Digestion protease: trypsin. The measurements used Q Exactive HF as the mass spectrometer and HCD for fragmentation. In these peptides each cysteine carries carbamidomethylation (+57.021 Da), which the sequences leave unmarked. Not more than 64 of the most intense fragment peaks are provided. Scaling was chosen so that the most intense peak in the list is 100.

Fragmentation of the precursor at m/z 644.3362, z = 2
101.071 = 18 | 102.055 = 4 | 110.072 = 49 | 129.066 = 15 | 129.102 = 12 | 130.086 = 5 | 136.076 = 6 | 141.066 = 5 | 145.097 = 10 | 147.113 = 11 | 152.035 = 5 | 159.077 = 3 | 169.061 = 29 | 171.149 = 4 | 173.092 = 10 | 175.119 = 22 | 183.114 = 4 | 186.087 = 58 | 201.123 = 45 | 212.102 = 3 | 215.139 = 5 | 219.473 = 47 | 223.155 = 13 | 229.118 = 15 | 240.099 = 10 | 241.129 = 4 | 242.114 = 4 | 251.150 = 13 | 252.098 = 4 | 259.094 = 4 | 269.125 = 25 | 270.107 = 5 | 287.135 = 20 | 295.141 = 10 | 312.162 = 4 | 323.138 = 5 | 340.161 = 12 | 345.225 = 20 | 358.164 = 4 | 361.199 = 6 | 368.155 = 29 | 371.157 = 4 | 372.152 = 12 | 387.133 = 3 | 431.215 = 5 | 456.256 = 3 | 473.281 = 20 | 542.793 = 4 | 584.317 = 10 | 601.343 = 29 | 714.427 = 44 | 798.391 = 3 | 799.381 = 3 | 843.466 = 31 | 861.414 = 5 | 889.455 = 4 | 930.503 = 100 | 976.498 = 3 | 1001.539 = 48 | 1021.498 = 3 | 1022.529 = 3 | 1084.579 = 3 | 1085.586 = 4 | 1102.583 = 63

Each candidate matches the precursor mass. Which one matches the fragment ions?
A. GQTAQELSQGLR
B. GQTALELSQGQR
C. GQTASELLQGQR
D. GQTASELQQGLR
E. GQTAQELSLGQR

D, i.e. GQTASELQQGLR.

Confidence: 99%
What each peak is: {"930.50": "y8", "1102.58": "y10", "186.09": "b2", "1001.54": "y9", "714.43": "y6", "843.47": "y7", "601.34": "y5", "169.06": "b2-NH3", "269.13": "b3-H2O", "175.12": "y1", "345.23": "y3", "287.14": "b3", "473.28": "y4", "101.07": "imm Q", "340.16": "b4-H2O", "584.32": "y5-NH3", "173.09": "int(TA)", "145.10": "int(TA-CO)", "141.07": "int(AS-H2O)", "270.11": "b3-NH3", "102.06": "imm E", "1085.59": "y10-H2O isotope", "542.79": "y10-H2O 2+", "1084.58": "y10-H2O", "159.08": "int(AS)", "456.26": "y4-NH3"}